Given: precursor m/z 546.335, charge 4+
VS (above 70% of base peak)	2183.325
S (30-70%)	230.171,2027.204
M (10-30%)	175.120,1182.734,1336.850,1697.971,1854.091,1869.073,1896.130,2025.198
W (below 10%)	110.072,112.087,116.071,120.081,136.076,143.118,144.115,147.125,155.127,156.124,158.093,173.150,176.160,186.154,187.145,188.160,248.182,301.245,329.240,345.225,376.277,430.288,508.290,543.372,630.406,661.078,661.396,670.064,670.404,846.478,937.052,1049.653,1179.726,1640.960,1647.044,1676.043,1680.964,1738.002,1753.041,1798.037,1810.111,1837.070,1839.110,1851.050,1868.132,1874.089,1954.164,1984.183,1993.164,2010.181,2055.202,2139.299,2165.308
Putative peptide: [+229.1629]-VTLSTDK[+229.1629]NK[+229.1629]YGIR (confident)
Modified residues: a TMT 6/10/11-plex tag on the N-terminus, a TMT 6/10/11-plex tag on K7 and a TMT 6/10/11-plex tag on K9 | Backbone bonds with an ion: 8 of 12 | Protein: Isoleucine--tRNA ligase, cytoplasmic (IARS1, P41252) | Protein's organism: Homo sapiens | Observed mass: 2181.311 Da | Order not shown by the fragments: T5-D6, K7-K9, G11-I12
Annotation: y1 175.120, y3 345.225, y4 508.290, y7 1336.850, y11 1753.041, y12 1854.091, b1 329.240, b2 430.288, b3 543.372, b4 630.406, b6 846.478, y1-17 158.093, y12-17 1837.070, a1 301.245, immonium R-17 112.087, immonium Y 136.076, whole tag 230.171

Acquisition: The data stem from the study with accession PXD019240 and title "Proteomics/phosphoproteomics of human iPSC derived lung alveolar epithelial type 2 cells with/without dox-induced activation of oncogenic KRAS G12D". The material is from Homo sapiens. Recorded for this sample: strain: iPSC line with NKX2-1 GFP and SFTPC tdTomato reporters; material: iPSC-derived alveolar epithelial type 2 cells; genotype: doxycycline-inducible KRAS G12D in AAVS1; extract: whole proteome; tmt mix: doxycycline vs vehicle. The protein sample was treated with trypsin for digestion. Recorded on Q Exactive HF-X. The software merged each recognised isotope cluster into one peak at charge 1.